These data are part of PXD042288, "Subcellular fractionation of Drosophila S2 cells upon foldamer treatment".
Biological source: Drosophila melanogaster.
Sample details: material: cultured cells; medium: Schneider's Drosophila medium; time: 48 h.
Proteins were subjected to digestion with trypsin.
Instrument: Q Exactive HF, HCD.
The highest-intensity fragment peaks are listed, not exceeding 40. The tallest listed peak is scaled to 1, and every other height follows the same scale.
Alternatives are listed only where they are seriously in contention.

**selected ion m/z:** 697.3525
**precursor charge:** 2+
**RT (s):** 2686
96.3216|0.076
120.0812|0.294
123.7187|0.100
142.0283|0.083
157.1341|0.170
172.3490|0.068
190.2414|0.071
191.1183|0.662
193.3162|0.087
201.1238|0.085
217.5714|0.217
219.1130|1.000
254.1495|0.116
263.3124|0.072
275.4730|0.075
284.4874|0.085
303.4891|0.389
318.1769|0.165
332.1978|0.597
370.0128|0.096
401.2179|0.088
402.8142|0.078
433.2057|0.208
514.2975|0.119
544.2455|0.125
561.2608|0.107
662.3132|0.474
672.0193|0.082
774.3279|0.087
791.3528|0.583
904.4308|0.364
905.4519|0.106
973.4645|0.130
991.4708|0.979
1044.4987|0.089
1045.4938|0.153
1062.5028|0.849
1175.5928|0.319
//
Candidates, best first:
- AFLASLETQDNGK: 0.99
Molecular formula: C60H96N16O22; Monoisotopic mass: 1392.6885 Da; Precursor mass error: +1.4 ppm; Matched intensity: 74%; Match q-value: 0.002; Measured neutral mass: 1392.690 Da; Residues the ladder does not order: A1-F2, N11-K13
Labelled peaks: 318.1769 y3; 433.2057 y4; 561.2608 y5; 662.3132 y6; 791.3528 y7; 904.4308 y8; 991.4708 y9; 1062.5028 y10; 1175.5928 y11; 219.1130 b2; 332.1978 b3; 774.3279 y7-NH3; 973.4645 y9-H2O; 1044.4987 y10-H2O; 191.1183 a2; 201.1238 internal SL; 120.0812 imm(F)